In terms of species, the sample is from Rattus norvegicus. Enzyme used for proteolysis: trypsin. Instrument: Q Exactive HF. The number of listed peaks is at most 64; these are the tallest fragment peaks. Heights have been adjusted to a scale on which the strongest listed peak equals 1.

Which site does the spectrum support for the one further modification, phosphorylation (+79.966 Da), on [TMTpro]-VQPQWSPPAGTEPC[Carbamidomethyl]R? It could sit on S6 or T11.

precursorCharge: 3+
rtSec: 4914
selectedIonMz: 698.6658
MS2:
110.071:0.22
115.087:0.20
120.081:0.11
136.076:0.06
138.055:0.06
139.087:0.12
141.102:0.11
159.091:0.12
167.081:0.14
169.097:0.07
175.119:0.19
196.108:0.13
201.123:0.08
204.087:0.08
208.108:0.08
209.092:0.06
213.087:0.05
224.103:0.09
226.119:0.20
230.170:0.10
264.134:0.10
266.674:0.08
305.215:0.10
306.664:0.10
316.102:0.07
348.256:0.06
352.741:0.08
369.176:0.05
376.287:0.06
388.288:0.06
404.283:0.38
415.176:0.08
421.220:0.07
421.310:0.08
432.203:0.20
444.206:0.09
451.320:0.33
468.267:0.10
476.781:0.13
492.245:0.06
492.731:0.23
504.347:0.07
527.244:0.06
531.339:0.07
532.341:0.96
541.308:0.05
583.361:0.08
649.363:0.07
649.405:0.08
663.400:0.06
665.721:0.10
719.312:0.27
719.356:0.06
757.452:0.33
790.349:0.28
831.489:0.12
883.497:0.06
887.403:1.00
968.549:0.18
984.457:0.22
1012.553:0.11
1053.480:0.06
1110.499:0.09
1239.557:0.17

ion(s): y6 at 719.312, y7 at 790.349 and y8 at 887.403 | fits: S6 | does not fit: T11. The modification is on S6: [TMTpro]-VQPQWS[Phospho]PPAGTEPC[Carbamidomethyl]R.

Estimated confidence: firm, 99%
Annotated peaks: 175.119 (y1 +R) | 432.203 (y3 +PC[Carbamidomethyl]) | 719.312 (y6 +GTE) | 790.349 (y7 +A) | 887.403 (y8 +P) | 444.206 (y8^2) | 984.457 (y9 +P) | 492.731 (y9^2) | 404.283 (b1 +[TMTpro]-V) | 532.341 (b2 +Q) | 757.452 (b4 +PQ) | 415.176 (y3-17) | 1053.480 (y10-98) | 527.244 (y10-98^2) | 1239.557 (y11-98) | 1012.553 (b6-98) | 376.287 (a1) | 504.347 (a2) | 141.102 (internal PA-28) | 169.097 (internal PA) | 226.119 (internal QP) | 159.091 (immonium W) | 305.215 (tag ion)